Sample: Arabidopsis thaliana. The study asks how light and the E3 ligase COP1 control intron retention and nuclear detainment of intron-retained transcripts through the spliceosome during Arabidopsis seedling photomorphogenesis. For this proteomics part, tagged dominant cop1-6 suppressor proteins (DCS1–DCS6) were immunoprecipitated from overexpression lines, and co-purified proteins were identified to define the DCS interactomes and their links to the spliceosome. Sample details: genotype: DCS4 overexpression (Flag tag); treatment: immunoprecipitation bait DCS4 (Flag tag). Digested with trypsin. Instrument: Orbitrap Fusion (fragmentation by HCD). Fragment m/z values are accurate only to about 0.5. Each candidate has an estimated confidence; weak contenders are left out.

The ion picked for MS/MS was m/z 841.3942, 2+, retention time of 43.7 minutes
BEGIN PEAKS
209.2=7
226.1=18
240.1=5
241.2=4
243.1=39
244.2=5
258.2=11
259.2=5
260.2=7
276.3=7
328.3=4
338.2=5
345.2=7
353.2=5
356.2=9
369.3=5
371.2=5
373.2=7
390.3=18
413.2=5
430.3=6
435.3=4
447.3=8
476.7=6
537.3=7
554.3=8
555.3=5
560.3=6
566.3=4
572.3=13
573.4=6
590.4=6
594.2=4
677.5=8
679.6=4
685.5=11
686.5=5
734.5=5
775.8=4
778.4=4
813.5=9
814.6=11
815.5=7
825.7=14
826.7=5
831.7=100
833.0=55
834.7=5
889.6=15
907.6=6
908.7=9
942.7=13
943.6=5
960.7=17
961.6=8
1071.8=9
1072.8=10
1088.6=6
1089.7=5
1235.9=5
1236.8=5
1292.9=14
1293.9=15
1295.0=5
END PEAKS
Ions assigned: {"y(2) +IK": 260.2, "y(5) +NSE": 590.4, "y(6) +S": 677.5, "y(7) +G": 734.5, "y(8) +P": 831.7, "y(9) +E": 960.7, "y(10) +Q": 1088.6, "y(11) +F": 1235.9, "y(12) +G": 1292.9, "b(2) +NQ": 243.1, "b(3) +F": 390.3, "b(4) +G": 447.3, "b(5) +F": 594.2, "y(5)-H2O": 572.3, "y(8)-H2O": 813.5, "y(8)-NH3": 814.6, "y(9)-H2O": 942.7, "b(2)-NH3": 226.1, "b(3)-NH3": 373.2, "b(4)-NH3": 430.3, "a(5)": 566.3, "y(8)-NH3 isotope": 815.5, "y(9) isotope": 961.6, "y(11) isotope": 1236.8}
Putative peptide: NQFGFQEPGSNSEIK
Assignment confidence: high
Also possible: none close
Modified residues: none
Chemical formula: C73H108N20O26
Mass error: -0.3 ppm
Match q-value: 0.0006
Order taken from the database: N1-Q2, N11-E13, I14-K15